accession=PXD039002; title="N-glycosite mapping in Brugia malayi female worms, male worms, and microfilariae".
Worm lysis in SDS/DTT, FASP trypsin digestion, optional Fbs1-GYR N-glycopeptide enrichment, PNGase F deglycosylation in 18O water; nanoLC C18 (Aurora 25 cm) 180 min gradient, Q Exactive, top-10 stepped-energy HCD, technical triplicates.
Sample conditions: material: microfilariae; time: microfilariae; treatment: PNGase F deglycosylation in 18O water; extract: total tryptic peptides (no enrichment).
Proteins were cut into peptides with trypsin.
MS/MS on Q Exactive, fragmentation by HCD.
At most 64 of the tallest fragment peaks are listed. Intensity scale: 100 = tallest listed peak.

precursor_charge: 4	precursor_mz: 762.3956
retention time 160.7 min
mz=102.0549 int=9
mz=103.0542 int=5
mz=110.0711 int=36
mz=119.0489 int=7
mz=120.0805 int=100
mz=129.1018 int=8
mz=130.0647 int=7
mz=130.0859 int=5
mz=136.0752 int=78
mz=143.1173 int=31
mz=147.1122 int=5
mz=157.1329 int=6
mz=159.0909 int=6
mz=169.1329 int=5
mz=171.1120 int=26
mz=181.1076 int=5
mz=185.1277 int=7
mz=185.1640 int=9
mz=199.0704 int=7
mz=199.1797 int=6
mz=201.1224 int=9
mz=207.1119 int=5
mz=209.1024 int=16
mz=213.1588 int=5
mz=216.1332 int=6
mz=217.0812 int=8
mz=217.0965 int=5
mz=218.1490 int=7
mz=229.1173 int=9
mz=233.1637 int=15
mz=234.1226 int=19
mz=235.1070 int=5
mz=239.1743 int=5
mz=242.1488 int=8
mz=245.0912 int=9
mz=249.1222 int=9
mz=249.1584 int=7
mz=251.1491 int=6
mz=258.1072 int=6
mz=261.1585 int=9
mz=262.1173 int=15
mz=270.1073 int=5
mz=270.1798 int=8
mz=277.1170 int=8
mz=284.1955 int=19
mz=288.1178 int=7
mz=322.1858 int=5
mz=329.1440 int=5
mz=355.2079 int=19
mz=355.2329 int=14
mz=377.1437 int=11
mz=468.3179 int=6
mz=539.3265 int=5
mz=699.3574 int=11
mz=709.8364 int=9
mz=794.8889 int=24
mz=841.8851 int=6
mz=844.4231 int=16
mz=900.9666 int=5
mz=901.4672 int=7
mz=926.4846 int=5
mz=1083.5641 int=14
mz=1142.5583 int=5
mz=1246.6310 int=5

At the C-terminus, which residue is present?
K = lysine.

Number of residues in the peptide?
A total of 28 residues.

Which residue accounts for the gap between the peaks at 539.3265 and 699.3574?
A difference of 160.0309 is observed; it matches cysteine (C) with carbamidomethylation, residue mass 160.0306.

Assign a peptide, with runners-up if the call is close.
AVLALQEASEAYLVGLFEDTNLC(+57.02)AIHAK
Assignment confidence: very strong, 99%

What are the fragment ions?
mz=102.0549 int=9 imm. E
mz=103.0542 int=5 ?
mz=110.0711 int=36 imm. H
mz=119.0489 int=7 ?
mz=120.0805 int=100 imm. F
mz=129.1018 int=8 y1-H2O
mz=130.0647 int=7 ?
mz=130.0859 int=5 y1-NH3
mz=136.0752 int=78 imm. Y
mz=143.1173 int=31 a2
mz=147.1122 int=5 y1
mz=157.1329 int=6 LA-CO internal
mz=159.0909 int=6 ?
mz=169.1329 int=5 ?
mz=171.1120 int=26 b2
mz=181.1076 int=5 HA-CO internal
mz=185.1277 int=7 LA internal
mz=185.1640 int=9 VL-CO internal
mz=199.0704 int=7 SE-H2O internal
mz=199.1797 int=6 ?
mz=201.1224 int=9 y2-NH3
mz=207.1119 int=5 AY-CO internal
mz=209.1024 int=16 HA internal
mz=213.1588 int=5 VL internal
mz=216.1332 int=6 ?
mz=217.0812 int=8 SE internal
mz=217.0965 int=5 ?
mz=218.1490 int=7 y2
mz=229.1173 int=9 ?
mz=233.1637 int=15 LF-CO internal
mz=234.1226 int=19 ?
mz=235.1070 int=5 AY internal
mz=239.1743 int=5 ?
mz=242.1488 int=8 LQ internal
mz=245.0912 int=9 ?
mz=249.1222 int=9 FE-CO internal
mz=249.1584 int=7 ?
mz=251.1491 int=6 IH internal
mz=258.1072 int=6 QE internal
mz=261.1585 int=9 LF internal
mz=262.1173 int=15 ?
mz=270.1073 int=5 EAS-H2O internal
mz=270.1798 int=8 LVG internal
mz=277.1170 int=8 FE internal
mz=284.1955 int=19 b3
mz=288.1178 int=7 EAS internal
mz=322.1858 int=5 AIH internal
mz=329.1440 int=5 QEA internal
mz=355.2079 int=19 y3
mz=355.2329 int=14 b4
mz=377.1437 int=11 ?
mz=468.3179 int=6 b5
mz=539.3265 int=5 y5
mz=699.3574 int=11 y6
mz=709.8364 int=9 y12++
mz=794.8889 int=24 y14++
mz=841.8851 int=6 ?
mz=844.4231 int=16 y15++
mz=900.9666 int=5 y16++
mz=901.4672 int=7 y16++ isotope
mz=926.4846 int=5 y8
mz=1083.5641 int=14 b11
mz=1142.5583 int=5 y10
mz=1246.6310 int=5 b12